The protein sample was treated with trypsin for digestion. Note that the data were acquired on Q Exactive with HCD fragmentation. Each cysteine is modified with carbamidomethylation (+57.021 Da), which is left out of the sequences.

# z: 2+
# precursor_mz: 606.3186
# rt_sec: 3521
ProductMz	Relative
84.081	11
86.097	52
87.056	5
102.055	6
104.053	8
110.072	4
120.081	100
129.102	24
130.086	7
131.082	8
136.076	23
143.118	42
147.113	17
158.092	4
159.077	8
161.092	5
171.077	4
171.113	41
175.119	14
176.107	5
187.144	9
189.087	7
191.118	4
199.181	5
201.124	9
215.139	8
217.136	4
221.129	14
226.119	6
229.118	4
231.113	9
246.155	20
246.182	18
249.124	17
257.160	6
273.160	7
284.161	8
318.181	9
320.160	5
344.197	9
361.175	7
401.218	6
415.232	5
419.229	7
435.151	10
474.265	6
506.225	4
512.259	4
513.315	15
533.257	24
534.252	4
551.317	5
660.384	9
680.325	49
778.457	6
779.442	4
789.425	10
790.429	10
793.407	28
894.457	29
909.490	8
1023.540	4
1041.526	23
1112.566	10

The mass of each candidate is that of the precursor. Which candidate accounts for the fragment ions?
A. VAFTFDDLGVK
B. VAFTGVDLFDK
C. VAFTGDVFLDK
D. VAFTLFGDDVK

The peptide is VAFTLFGDDVK (D). b and y ions with a match: 9 for A, 8 for B, 8 for C and 11 for D.

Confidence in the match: confident
Peak annotations: imm. K-NH3 = 84.08, imm. L/I = 86.10, imm. F = 120.08, y1-H2O = 129.10, y1-NH3 = 130.09, a2 = 143.12, y1 = 147.11, b2 = 171.11, internal TL-CO = 187.14, internal TL = 215.14, internal FT-CO = 221.13, internal FT-H2O = 231.11, y2 = 246.18, internal FT = 249.12, b3 = 318.18, internal AFT = 320.16, b4-H2O = 401.22, b4 = 419.23, internal FGDD = 435.15, y9-H2O++ = 512.26, y5 = 533.26, y6 = 680.33, y7 = 793.41, y8 = 894.46, y9 = 1041.53, y10 = 1112.57